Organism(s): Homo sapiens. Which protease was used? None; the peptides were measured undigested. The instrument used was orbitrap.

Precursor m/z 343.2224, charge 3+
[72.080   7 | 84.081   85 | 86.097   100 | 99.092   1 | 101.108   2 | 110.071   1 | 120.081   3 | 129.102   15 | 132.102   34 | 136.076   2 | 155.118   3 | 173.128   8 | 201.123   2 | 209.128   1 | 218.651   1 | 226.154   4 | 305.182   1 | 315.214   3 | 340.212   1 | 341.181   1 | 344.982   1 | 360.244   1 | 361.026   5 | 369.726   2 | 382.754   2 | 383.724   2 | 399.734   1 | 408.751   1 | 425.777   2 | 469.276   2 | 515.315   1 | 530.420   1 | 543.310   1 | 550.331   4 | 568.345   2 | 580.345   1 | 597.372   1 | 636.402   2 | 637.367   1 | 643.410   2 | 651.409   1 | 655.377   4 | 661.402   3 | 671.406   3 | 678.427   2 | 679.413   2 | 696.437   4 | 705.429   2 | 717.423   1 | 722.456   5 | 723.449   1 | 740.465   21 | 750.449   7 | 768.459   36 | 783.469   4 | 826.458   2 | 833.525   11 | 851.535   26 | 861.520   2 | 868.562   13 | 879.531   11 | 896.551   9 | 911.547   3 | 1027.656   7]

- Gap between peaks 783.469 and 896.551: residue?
  Taking the difference yields 113.082, in agreement with leucine or isoleucine (L/I), residue mass 113.084.

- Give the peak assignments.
  m/z 132.10: y1 +I
m/z 226.15: b2 +KP
m/z 469.28: b4 +KD
m/z 597.37: b5 +K
m/z 696.44: b6 +V
m/z 783.47: b7 +S
m/z 896.55: b8 +L
m/z 209.13: b2-NH3
m/z 580.35: b5-NH3
m/z 678.43: b6-H2O
m/z 679.41: b6-NH3
m/z 340.21: b6-NH3^2
m/z 383.72: b7-NH3^2
m/z 879.53: b8-NH3
m/z 101.11: a1
m/z 868.56: a8
m/z 341.18: PKD internal
m/z 568.35: PKDKV internal
m/z 655.38: PKDKVS internal
m/z 72.08: imm V
m/z 84.08: imm K-NH3
m/z 86.10: imm L/I

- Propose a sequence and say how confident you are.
  KPKDKVSLI (high, 99%)

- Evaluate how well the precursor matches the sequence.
  A theoretical m/z of 343.2219 puts the error at +1.6 ppm.

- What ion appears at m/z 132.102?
  The peak at m/z 132.102 is assigned to y1, which represents the last residue (I), charge 1+.